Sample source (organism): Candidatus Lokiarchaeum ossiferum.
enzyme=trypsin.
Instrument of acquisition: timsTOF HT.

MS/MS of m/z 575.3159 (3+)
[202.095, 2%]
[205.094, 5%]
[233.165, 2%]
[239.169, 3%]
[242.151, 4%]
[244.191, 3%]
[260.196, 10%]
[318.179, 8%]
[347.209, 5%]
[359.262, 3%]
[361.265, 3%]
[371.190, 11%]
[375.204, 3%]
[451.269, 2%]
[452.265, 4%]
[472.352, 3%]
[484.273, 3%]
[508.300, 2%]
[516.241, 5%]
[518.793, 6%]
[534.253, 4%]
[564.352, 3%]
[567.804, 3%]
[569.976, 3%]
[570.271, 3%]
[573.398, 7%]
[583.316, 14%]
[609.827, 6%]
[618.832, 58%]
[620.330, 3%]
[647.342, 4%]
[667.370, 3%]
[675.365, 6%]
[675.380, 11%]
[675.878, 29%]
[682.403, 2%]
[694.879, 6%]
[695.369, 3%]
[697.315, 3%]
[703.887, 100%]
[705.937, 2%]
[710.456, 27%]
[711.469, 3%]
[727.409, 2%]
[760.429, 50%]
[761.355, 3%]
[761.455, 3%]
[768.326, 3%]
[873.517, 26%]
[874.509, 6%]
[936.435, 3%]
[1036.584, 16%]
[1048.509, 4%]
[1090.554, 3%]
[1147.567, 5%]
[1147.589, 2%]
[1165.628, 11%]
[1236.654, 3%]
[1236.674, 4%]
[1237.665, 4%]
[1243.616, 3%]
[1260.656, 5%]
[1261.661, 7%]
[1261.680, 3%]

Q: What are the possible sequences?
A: GFLGLAEYYHTIVLK
Posterior probability: 99%
Could also be: nothing close

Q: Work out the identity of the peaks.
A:
205.094,b2
242.151,int(GLA)
260.196,y2
318.179,b3
347.209,a4
359.262,y3
371.190,int(GLAE)
375.204,b4
451.269,int(HTIV)
472.352,y4
518.793,y8^2
573.398,y5
583.316,y9^2
609.827,y10-H2O^2
618.832,y10^2
675.380,y11^2
694.879,y12-H2O^2
695.369,y12-NH3^2
703.887,y12^2
710.456,y6
760.429,y13^2
873.517,y7
1036.584,y8
1165.628,y9
1236.654,y10
1237.665,y10 isotope

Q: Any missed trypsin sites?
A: Missed sites: 0.

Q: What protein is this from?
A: Uncharacterized protein (NEF87_000420, A0ABY6HL61), residues 55 to 69.